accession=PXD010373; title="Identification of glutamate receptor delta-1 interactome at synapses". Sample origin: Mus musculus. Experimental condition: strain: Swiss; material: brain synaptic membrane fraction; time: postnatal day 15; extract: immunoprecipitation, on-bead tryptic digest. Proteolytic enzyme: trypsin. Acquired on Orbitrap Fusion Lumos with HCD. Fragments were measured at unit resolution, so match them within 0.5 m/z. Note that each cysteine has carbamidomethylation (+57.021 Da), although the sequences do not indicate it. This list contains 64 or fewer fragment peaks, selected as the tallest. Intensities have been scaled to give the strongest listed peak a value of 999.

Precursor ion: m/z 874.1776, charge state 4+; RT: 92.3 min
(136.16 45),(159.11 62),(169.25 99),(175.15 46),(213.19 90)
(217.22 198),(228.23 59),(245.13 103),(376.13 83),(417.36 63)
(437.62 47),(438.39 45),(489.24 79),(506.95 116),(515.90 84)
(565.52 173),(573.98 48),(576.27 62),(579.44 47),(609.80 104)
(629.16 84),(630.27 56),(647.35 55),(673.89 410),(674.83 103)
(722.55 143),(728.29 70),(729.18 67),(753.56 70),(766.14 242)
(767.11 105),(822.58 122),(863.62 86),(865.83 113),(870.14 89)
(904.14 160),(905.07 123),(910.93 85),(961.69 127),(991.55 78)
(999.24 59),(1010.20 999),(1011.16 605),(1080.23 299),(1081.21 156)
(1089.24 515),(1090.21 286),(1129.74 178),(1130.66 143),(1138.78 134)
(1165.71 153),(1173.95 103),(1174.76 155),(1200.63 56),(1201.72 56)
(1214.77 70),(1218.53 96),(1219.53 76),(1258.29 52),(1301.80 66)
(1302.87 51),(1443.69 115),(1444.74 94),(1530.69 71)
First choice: LMEDGTVQSSVAVGTPDYISPEILQAMEDGKGR - confident, 99%
Protein: Serine/threonine-protein kinase MRCK alpha (Cdc42bpa, Q3UU96) | Location: 226-258 | Protein's organism: Mus musculus | Observed mass: 3492.681 Da
Marked peaks: 136.16 (imm(Y)), 175.15 (y1), 217.22 (a2), 245.13 (b2), 417.36 (y4), 489.24 (b4), 609.80 (b12^2+ or y11^2+), 629.16 (b6-18), 647.35 (b6), 673.89 (y18^3+ or y12^2+), 722.55 (y13^2+), 728.29 (b7-18), 766.14 (y14^2+), 822.58 (y15^2+), 863.62 (y8), 904.14 (y16^2+), 961.69 (y17^2+), 991.55 (y9), 1010.20 (y18^2+), 1080.23 (y20-18^2+), 1089.24 (y20^2+), 1138.78 (y21^2+), 1173.95 (y22^2+), 1214.77 (y23-18^2+), 1218.53 (b12), 1219.53 (b12 M+1), 1258.29 (y24-18^2+), 1301.80 (y25-18^2+), 1443.69 (y13), 1444.74 (y13 M+1), 1530.69 (y14)